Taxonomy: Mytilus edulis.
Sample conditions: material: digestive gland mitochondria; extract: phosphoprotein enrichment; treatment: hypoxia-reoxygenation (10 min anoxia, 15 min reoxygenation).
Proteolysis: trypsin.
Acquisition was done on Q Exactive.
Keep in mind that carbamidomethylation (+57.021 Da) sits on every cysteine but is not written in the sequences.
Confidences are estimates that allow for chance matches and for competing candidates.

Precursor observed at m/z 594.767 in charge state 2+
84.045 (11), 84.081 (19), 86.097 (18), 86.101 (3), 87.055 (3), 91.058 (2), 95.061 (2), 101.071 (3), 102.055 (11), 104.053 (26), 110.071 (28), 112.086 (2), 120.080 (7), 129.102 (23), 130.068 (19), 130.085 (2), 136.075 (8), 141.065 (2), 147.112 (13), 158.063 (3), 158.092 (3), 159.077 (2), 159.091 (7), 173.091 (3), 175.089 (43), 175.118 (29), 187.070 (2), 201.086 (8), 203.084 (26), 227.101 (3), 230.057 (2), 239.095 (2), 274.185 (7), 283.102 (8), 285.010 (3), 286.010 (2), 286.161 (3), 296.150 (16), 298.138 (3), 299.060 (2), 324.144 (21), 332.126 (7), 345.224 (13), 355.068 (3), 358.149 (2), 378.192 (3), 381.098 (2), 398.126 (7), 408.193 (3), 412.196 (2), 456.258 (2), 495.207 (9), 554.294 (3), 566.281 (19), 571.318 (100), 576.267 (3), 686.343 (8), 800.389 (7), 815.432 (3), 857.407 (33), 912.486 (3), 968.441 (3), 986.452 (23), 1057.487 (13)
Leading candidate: MAEGNDPEAVR
Confidence: 0.99
Competing matches: nothing close
Chemical formula: C47H77N15O19S; Backbone bonds with an ion: 9 of 10; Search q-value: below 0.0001; Protein's organism: Mytilus edulis; Precursor neutral mass: 1187.519 Da; Order not shown by the fragments: P7-E8
Assignments:
84.045	Imm-E-H2O
87.055	Imm-N
102.055	Imm-E
104.053	Imm-M
112.086	Imm-R-NH3
158.092	y1-NH3
159.077	int EG-CO
173.091	int AE-CO
175.089	a2
175.118	y1
187.070	int EG
201.086	int AE
203.084	b2
227.101	int PE
274.185	y2
286.161	y5^2
298.138	int PEA
332.126	b3
345.224	y3
456.258	y4-H2O
554.294	y5-NH3
571.318	y5
686.343	y6
800.389	y7
857.407	y8
968.441	y9-H2O
986.452	y9
1057.487	y10